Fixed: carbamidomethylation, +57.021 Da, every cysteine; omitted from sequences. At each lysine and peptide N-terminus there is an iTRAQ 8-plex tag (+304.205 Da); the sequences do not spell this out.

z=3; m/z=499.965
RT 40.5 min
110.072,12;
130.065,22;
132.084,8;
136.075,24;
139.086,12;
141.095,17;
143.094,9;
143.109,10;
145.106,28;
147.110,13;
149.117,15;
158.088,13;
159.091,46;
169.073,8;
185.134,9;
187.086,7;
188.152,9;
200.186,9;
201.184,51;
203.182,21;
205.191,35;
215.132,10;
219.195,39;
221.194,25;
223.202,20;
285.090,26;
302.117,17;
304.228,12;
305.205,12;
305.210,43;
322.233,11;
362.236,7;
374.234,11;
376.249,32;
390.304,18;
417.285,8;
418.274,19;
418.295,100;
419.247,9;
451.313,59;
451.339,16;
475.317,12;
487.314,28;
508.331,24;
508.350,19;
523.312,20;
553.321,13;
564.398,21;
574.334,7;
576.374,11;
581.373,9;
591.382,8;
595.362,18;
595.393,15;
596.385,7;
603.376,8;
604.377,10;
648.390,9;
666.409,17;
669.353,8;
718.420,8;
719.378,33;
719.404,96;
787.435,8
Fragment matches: 451.31 [y1 +K]; 508.33 [y2 +G]; 595.36 [y3 +S]; 666.41 [y4 +A]; 418.30 [b1 +I]; 604.38 [b2 +W]; 719.40 [b3 +D]; 648.39 [y4-H2O]; 390.30 [a1]; 576.37 [a2]; 159.09 [imm. W]; 305.21 [whole tag]
Peptide matches:
- IWDLASGK (confident, 99%)
Modifications: only the fixed ones
Calculated mass: 1496.8812 Da
Bond coverage: 7 of 7
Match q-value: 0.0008
Source protein: Pleiotropic regulator 1 (PLRG1, A0ABI7Z1P8)
Protein's organism: Felis catus
Order not fixed by the main ion series: none

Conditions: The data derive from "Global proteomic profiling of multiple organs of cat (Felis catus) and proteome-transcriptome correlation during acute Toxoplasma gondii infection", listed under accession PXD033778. Origin (species): Felis catus. Conditions of this sample: time: 7 days post-infection. For digestion, trypsin was used. The spectra were recorded on TripleTOF 5600.